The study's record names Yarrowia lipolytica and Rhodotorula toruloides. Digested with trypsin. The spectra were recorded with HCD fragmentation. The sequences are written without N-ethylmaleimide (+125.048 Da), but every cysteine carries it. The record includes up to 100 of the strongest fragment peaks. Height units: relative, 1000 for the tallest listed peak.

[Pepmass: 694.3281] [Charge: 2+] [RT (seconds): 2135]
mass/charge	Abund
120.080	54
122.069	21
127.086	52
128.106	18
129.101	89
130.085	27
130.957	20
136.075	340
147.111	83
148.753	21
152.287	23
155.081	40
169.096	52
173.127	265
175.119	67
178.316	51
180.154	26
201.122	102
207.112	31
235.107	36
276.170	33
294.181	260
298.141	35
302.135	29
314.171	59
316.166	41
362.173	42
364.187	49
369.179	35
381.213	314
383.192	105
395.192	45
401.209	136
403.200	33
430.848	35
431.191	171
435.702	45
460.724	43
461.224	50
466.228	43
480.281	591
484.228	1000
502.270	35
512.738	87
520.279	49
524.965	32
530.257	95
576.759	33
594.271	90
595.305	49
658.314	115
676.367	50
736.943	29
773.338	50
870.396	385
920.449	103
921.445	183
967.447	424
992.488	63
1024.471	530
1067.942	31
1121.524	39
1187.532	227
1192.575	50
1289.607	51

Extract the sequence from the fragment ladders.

At charge 2+, a precursor m/z of 694.3281 gives a neutral mass of 1386.642 Da.

Take water plus a proton (19.018) as the start and read the y series from the C-terminus:
y1 175.119: +156.101 = R
y3 401.209: +226.090 = possibly E + P (order not shown)
y4 530.257: +129.048 = E
y5 658.314: +128.057 = Q
y6 773.338: +115.024 = D
y7 870.396: +97.058 = P
y8 967.447: +97.051 = P
y9 1024.471: +57.024 = G
y10 1187.532: +163.061 = Y
The last y ion falls 200.12 short of MH+, which corresponds to possibly L/I + S, or T + V (order not shown)

b-ion series, N-terminus onward, starting at 1.007 (a proton):
b2 201.122: +200.115 = possibly L/I + S, or T + V (order not shown)
b3 364.187: +163.065 = Y

Sequence with mass gaps: <gap 200.115>YGPPDQE<gap 226.090>R.

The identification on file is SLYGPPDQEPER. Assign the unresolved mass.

200.115 Da is SL, whose residues add up to 200.116.
226.090 Da is PE, whose residues add up to 226.095.
The whole peptide comes to 1386.642 Da, against 1386.642 measured.

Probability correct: 0.99
Fragment annotation: {"127.086": "int. GP-CO", "136.075": "imm(Y)", "155.081": "int. GP", "173.127": "a2", "175.119": "y1", "201.122": "b2", "364.187": "b3", "401.209": "y3", "403.200": "b4-H2O", "435.702": "y7^2+", "484.228": "y8^2+", "512.738": "y9^2+", "530.257": "y4", "594.271": "y10^2+", "658.314": "y5", "773.338": "y6", "870.396": "y7", "967.447": "y8", "1024.471": "y9", "1187.532": "y10"}